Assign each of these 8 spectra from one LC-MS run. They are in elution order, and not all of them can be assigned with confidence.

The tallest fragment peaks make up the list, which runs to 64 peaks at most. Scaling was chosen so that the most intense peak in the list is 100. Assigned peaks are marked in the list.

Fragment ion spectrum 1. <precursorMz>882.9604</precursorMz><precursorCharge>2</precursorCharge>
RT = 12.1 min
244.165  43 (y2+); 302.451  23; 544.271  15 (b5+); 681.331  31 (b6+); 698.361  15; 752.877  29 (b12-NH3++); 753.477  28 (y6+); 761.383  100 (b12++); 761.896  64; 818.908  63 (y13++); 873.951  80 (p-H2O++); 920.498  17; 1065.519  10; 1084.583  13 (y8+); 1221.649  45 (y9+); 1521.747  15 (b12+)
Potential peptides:
- KDNSVHW[Oxidation]ERPQKPK, 40%

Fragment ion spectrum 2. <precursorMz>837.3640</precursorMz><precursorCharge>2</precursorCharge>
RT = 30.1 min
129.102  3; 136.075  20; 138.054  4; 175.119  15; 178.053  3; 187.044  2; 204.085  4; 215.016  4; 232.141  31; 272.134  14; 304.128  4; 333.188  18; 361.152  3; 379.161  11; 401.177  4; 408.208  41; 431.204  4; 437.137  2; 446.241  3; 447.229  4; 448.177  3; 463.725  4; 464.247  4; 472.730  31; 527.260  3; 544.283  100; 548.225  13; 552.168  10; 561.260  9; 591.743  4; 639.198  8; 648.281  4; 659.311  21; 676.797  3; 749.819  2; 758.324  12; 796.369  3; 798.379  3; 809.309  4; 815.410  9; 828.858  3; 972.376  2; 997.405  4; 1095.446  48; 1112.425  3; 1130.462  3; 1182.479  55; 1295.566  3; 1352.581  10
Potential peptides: none found

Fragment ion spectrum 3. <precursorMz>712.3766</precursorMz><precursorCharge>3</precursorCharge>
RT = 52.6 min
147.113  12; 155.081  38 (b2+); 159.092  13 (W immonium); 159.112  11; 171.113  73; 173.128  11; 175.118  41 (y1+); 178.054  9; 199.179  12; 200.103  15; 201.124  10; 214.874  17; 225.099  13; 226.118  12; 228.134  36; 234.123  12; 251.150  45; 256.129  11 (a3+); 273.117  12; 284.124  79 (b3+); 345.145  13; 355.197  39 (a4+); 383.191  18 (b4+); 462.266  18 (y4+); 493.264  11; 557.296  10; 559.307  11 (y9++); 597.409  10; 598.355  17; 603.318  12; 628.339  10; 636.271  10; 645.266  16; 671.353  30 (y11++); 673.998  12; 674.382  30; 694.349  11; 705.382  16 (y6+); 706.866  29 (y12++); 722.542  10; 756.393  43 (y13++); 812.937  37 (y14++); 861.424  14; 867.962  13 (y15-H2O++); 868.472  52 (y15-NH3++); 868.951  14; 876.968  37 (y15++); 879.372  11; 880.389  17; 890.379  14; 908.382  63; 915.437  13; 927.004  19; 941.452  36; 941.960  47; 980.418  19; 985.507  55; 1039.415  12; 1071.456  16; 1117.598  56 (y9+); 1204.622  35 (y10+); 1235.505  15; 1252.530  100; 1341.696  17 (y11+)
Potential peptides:
- GPEVQLVAHSPW[Oxidation]LKDSLSR, 65%
- GPEVQLVAHSP[Oxidation]WLKDSLSR, 5%
The doubt is over which residue is modified.

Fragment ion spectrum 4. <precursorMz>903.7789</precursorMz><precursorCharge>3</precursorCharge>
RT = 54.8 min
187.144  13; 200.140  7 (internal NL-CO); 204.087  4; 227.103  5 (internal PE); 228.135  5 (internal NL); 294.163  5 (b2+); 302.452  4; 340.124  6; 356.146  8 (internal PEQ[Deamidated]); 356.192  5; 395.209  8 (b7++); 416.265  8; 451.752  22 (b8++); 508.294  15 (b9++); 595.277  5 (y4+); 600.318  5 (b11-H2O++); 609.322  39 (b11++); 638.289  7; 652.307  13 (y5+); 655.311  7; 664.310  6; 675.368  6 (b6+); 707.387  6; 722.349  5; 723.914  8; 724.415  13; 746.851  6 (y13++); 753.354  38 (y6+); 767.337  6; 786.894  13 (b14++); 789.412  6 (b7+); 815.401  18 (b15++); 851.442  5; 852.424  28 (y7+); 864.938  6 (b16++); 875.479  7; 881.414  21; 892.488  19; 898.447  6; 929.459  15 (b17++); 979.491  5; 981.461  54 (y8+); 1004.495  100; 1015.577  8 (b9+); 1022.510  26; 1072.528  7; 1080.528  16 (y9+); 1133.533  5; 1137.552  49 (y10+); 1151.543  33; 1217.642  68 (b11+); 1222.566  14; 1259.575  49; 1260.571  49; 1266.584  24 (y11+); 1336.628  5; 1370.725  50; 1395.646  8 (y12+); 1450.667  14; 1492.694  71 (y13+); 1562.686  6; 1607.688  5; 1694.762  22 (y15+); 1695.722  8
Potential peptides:
- HRQGPVNLLSDPEQ[Deamidated]GVEVTGQYER, 99%
Modified residues: deamidation on Q14
Calculated monoisotopic mass: 2708.3154 Da
Intensity explained: 53%
Bond coverage: 15 of 23

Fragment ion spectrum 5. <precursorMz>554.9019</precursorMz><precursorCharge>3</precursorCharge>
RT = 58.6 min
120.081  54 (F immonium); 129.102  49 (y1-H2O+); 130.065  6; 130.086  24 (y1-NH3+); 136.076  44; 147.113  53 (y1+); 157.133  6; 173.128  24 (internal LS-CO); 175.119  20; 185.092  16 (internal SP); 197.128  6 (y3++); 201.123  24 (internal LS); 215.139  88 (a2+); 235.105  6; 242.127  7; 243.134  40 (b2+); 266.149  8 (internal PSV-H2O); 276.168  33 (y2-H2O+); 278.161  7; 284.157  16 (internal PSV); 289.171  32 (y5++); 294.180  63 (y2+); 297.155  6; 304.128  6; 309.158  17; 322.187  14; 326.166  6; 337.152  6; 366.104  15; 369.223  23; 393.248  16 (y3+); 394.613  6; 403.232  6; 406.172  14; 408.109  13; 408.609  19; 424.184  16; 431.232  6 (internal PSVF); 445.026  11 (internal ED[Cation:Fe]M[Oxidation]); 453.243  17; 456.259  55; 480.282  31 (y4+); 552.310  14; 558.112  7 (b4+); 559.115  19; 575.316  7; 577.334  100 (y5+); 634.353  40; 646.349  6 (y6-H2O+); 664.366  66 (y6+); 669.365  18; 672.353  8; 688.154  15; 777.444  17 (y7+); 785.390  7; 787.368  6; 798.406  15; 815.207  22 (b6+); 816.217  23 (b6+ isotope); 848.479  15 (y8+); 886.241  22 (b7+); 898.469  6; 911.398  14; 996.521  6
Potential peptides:
- LEDM[Oxidation]EQALSPSVFK with an iron(III) ion in place of three protons (+52.911 Da); the site is not settled, 90%

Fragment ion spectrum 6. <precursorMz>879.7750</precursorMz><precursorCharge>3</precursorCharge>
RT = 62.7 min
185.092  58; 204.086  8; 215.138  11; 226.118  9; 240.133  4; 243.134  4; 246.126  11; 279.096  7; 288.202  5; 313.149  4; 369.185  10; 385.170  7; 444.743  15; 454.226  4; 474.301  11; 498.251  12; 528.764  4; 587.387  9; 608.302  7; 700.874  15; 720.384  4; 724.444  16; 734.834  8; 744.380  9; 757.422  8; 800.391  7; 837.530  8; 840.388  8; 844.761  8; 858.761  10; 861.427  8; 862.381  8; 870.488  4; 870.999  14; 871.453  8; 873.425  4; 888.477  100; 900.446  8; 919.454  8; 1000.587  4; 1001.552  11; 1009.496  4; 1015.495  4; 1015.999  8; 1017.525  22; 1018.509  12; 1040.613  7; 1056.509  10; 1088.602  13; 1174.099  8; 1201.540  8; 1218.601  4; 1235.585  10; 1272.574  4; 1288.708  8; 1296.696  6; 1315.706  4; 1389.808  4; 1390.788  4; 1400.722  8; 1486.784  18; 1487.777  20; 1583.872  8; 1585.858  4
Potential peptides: no peptide assigned

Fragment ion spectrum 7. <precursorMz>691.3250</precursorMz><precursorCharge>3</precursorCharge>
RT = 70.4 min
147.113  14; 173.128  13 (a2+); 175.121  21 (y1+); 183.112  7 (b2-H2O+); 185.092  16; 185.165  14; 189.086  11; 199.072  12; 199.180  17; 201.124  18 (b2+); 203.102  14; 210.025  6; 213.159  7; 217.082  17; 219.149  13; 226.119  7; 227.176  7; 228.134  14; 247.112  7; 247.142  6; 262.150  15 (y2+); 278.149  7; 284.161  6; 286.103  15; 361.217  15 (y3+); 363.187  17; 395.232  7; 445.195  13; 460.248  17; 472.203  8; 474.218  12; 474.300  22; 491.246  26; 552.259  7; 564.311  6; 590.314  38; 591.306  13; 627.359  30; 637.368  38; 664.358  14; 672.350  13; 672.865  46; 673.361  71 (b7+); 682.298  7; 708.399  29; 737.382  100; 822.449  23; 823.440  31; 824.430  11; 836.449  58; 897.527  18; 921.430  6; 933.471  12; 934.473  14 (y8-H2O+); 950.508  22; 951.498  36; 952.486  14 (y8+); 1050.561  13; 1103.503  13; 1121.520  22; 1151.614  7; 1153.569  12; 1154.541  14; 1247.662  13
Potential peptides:
- VTGKTGEEAC[Carbamidomethyl]SDLFSQ[Deamidated]VSR, 30%
- VTGKTGEEAC[Carbamidomethyl]SDLFSQVSR isolated at M+1, 5%
A deamidated peptide is hard to tell from a heavier isotope of the unmodified one.

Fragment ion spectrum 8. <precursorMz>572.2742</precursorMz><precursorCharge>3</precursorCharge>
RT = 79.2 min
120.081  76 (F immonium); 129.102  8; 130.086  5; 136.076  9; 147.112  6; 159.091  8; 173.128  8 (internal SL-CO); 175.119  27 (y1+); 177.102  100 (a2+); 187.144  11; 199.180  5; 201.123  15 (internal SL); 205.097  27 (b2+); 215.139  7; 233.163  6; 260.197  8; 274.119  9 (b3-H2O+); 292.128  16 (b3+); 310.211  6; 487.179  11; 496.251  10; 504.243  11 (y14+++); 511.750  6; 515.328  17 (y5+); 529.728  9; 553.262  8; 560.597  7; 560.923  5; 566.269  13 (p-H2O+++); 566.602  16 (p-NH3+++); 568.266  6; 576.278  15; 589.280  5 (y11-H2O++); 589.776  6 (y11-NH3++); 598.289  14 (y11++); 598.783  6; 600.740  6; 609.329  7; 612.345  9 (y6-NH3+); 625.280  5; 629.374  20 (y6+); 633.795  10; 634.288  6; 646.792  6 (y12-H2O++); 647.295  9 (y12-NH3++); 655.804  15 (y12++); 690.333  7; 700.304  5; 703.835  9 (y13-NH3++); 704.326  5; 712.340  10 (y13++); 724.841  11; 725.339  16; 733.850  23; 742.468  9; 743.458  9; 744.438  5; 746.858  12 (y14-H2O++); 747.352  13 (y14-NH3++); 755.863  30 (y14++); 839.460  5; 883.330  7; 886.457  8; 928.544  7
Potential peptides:
- GFSLDEATNLNGGLLR plus a calcium ion in place of two protons (+37.947 Da), site not determined, 90%

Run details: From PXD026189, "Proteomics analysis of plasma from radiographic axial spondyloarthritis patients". Species: Homo sapiens. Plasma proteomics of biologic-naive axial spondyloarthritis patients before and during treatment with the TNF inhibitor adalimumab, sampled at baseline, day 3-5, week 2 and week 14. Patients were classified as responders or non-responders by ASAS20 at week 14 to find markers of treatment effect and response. Plasma depleted of six abundant proteins (Hu6 affinity cartridge), short SDS-PAGE migration, single band excised, trypsin digestion, label-free LC-MS/MS on Q Exactive HF. Recorded for this sample: material: depleted plasma; time: baseline; treatment: none (pre-treatment); clinical group: axial spondyloarthritis, responder. Enzyme: trypsin. Note that the instrument was Q Exactive HF.